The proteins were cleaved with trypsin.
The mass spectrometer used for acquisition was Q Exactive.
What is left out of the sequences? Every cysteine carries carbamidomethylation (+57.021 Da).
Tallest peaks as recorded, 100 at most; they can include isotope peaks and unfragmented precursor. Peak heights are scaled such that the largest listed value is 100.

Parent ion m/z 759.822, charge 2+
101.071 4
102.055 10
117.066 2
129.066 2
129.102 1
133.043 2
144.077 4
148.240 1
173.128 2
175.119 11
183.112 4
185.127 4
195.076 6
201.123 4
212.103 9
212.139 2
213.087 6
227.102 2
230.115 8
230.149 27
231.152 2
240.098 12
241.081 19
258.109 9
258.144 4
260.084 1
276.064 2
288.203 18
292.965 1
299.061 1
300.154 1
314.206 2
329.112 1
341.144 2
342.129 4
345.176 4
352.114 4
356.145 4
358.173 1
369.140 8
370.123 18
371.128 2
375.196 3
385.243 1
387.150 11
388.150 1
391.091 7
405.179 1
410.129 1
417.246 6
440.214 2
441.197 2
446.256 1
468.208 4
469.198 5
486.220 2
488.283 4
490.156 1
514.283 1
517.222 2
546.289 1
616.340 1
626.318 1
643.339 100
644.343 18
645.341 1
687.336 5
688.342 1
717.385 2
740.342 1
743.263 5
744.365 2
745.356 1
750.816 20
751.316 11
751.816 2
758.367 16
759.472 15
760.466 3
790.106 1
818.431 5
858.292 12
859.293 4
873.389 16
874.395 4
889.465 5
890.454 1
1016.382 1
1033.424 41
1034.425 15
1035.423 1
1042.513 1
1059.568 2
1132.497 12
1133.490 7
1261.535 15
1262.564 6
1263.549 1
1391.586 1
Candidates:
  QEEVCDDPEELR: confident
Modifications: only the fixed ones
Bond coverage: 9 of 11
Residues whose order the peaks leave open: Q1-E2
Annotated peaks: y(5) = 643.339 | y(8) = 1033.424 | precursor-H2O²⁺ = 750.816 | b(2)-NH3 = 241.081 | y(5) iso1 = 644.343 | y(2) = 288.203 | b(3)-NH3 = 370.123 | y(7) = 873.389 | y(8) iso1 = 1034.425 | y(10) = 1261.535 | b(2)-H2O = 240.098 | b(7)-H2O = 858.292 | y(9) = 1132.497 | precursor-H2O²⁺ iso1 = 751.316 | y(1) = 175.119 | b(3) = 387.150 | imm(E) = 102.055 | b(2) = 258.109 | b(3)-H2O = 369.140 | a(2) = 230.115 | internal-CDD = 391.091 | internal-DP = 213.087 | y(3) = 417.246 | b(4)-NH3 = 469.198 | b(6)-H2O = 743.263 | b(7)-H2O iso1 = 859.293 | b(4)-H2O = 468.208 | a(1) = 101.071 | internal-DPE = 342.129 | internal-PEE = 356.145 | y(7) iso1 = 874.395 | imm(C(cam)) = 133.043 | internal-CD = 276.064 | precursor-H2O²⁺ iso2 = 751.816 | internal-PE = 227.102 | b(3)-NH3 iso1 = 371.128 | b(4) = 486.220 | y(5)-NH3 = 626.318 | y(4) = 546.289 | internal-VCDD = 490.156 | y(8) iso2 = 1035.423 | y(5) iso2 = 645.341 | b(3) iso1 = 388.150